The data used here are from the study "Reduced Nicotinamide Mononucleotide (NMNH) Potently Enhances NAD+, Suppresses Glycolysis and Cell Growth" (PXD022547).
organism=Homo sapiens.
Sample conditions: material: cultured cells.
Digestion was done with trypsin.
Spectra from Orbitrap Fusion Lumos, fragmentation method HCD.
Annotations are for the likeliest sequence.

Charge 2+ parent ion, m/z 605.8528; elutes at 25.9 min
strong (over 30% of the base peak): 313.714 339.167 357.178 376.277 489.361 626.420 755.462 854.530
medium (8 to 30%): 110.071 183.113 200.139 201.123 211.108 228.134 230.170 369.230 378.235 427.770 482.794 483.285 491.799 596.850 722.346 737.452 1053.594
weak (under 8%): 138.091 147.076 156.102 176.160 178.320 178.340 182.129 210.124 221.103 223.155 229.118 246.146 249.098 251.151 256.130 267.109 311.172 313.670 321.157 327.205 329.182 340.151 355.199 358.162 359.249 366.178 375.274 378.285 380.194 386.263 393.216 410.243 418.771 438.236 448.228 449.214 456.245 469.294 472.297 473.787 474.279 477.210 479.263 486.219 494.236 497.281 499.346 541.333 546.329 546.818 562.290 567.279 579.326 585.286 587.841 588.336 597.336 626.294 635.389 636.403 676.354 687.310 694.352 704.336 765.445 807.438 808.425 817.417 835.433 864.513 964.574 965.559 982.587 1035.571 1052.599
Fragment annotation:
376.277,y1+
489.361,y2+
626.420,y3+
755.462,y4+
378.235,y4++
854.530,y5+
427.770,y5++
982.587,y6+
491.799,y6++
541.333,y7++
229.118,b2+
357.178,b3+
456.245,b4+
585.286,b5+
722.346,b6+
835.433,b7+
359.249,y1-NH3+
737.452,y4-H2O+
369.230,y4-H2O++
964.574,y6-H2O+
965.559,y6-NH3+
482.794,y6-H2O++
483.285,y6-NH3++
211.108,b2-H2O+
339.167,b3-H2O+
340.151,b3-NH3+
438.236,b4-H2O+
567.279,b5-H2O+
704.336,b6-H2O+
817.417,b7-H2O+
201.123,a2+
329.182,a3+
694.352,a6+
807.438,a7+
596.850,parent-H2O++
597.336,parent-NH3++
200.139,int(VQ-CO)
223.155,int(HI-CO)
228.134,int(VQ)
249.098,int(EH-H2O)
251.151,int(HI)
267.109,int(EH)
327.205,int(VQV)
366.178,int(VEH)
380.194,int(EHI)
479.263,int(VEHI)
494.236,int(QVEH)
110.071,imm(H)
230.170,intact tag
Candidates, best first:
  EVQVEHIK(tmt), probability 99%
Error: -0.8 ppm
Protein: Carboxymethylenebutenolidase homolog (CMBL, Q96DG6)
Residues: 24-31
Residues whose order the peaks leave open: none